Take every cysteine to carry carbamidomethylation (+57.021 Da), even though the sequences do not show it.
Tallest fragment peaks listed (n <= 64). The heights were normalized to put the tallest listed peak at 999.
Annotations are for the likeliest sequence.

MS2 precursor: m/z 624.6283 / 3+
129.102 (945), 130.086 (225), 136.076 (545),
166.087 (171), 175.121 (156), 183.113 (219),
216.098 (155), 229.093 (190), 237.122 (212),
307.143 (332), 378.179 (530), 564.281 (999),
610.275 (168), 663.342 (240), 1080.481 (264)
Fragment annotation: y5+ = 564.281; y1-H2O+ = 129.102; y3+ = 378.179; y2+ = 307.143; b10+ = 1080.481; y6+ = 663.342; y1-NH3+ = 130.086; b2+ = 229.093; b5+ = 610.275
Interpretation: [Carbamyl]-ANLMHNLGGEEVSVACK [low]

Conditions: The sample was digested using trypsin. Mass spectrometer used: Q Exactive Plus.